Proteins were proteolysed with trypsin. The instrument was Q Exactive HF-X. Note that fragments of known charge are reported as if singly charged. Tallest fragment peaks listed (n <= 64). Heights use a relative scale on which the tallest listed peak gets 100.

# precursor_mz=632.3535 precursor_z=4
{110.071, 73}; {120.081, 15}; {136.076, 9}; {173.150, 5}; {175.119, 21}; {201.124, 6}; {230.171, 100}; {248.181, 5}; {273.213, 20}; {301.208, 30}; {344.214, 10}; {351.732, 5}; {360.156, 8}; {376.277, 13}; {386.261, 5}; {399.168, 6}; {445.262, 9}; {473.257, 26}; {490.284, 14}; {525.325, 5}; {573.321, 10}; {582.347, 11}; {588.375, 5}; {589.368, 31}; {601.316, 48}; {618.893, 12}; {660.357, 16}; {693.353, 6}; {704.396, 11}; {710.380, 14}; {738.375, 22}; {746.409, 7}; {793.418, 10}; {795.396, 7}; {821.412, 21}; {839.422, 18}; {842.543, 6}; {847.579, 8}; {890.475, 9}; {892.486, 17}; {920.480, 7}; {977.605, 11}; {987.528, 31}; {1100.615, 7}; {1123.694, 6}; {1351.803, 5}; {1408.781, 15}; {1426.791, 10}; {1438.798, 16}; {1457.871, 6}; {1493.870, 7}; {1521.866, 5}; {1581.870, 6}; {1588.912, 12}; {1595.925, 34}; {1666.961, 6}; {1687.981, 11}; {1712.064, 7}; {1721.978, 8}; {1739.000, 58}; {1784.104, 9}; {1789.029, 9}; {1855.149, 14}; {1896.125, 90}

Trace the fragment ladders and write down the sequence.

Precursor (4+) at m/z 632.3535: neutral mass 2525.385 Da.

y series, C-terminal residue first, counted from water plus a proton (19.018):
y1 175.119: +156.101 = R
y(n) 589.368: +414.249 = a gap of unknown composition
y(n) 704.396: +115.028 = D
y(n) 890.475: +186.079 = W
y(n) 987.528: +97.053 = P
y(n) 1100.615: +113.087 = L/I
y(n) 1457.871: +357.256 = K(+229.16)
y(n) 1588.912: +131.041 = M
y(n) 1687.981: +99.069 = V
y(n) 1789.029: +101.048 = T
Subtracting the last y ion from MH+: 737.36 = a gap of unknown composition

Series: b; read from: N-terminus; start: a proton (1.007):
b1 344.214: +343.207 = N with the terminal +229.16
b2 473.257: +129.043 = E
b3 601.316: +128.059 = Q
b4 738.375: +137.059 = H
b5 839.422: +101.047 = T
b(n) 1426.791: +587.369 = a gap of unknown composition

Partial sequence: (tmt)-NEQHTVMK(tmt)LPWD(414.249 Da)R. Leu and Ile weigh the same, so both are written L.

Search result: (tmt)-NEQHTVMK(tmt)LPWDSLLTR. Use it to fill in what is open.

SLLT accounts for the 414.249 gap (calc. 414.248).
Total: 2525.383 Da calculated, 2525.385 Da from the precursor.

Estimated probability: 0.99
Peaks accounted for: imm(H) at 110.071; y1 at 175.119; intact tag at 230.171; b1 at 344.214; internal PWD at 399.168; a2 at 445.262; b2 at 473.257; a3 at 573.321; internal VMK(tmt) at 588.375; y5 at 589.368; b3 at 601.316; y6 at 704.396; a4 at 710.380; b4 at 738.375; b5-H2O at 821.412; b5 at 839.422; y7 at 890.475; b6-H2O at 920.480; y8 at 987.528; y9 at 1100.615; b8-H2O at 1408.781; b8 at 1426.791; y10 at 1457.871; b9-H2O at 1521.866; y11 at 1588.912; y12 at 1687.981; y13 at 1789.029